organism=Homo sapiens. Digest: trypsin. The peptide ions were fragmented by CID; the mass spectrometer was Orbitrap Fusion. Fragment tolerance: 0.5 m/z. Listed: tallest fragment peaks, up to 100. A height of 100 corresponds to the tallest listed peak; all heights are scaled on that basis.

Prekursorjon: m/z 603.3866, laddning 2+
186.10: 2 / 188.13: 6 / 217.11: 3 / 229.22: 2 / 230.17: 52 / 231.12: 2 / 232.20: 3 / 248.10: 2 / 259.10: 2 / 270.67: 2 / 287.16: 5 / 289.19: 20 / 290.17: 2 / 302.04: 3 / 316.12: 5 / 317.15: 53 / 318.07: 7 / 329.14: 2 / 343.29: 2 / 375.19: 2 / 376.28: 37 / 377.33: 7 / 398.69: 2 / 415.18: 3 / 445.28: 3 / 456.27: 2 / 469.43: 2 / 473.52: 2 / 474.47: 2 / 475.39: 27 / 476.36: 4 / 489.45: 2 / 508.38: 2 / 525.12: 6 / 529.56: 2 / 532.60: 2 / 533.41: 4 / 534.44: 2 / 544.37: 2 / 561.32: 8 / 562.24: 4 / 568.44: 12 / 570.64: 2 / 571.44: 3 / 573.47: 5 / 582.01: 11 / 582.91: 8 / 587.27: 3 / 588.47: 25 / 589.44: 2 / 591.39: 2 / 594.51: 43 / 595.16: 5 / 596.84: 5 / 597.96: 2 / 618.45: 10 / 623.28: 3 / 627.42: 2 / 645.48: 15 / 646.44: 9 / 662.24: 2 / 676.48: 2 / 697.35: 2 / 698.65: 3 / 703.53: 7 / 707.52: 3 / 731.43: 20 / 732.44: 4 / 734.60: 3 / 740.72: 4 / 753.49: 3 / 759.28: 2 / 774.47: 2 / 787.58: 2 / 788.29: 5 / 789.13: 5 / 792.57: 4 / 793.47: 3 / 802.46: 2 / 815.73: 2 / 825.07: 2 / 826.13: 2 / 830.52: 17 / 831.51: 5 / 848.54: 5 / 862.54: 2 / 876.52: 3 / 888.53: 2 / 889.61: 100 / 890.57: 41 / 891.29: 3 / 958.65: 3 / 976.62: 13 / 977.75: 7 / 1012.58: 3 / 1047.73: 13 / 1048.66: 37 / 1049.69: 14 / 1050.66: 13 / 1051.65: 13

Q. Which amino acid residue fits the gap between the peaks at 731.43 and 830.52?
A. Measured gap 99.09 versus residue mass 99.07: a match to valine (V).

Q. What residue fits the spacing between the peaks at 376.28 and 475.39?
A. For a gap of 99.11, the match is valine (V), with residue mass 99.07.

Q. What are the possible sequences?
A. (+229.16)-SPFGIVK(+229.16)
P(correct): 99%

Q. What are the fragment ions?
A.
376.28 y1 +K(+229.16)
475.39 y2 +V
588.47 y3 +I
645.48 y4 +G
792.57 y5 +F
889.61 y6 +P
317.15 b1 +(+229.16)-S
561.32 b3 +PF
618.45 b4 +G
731.43 b5 +I
830.52 b6 +V
571.44 y3-NH3
289.19 a1
533.41 a3
594.51 p-H2O^2+
377.33 y1 iso1
476.36 y2 iso1
562.24 b3 iso1
589.44 y3 iso1
732.44 b5 iso1
793.47 y5 iso1
831.51 b6 iso1
890.57 y6 iso1

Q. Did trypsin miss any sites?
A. None present.

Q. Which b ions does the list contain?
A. b1, b3, b4, b5 and b6.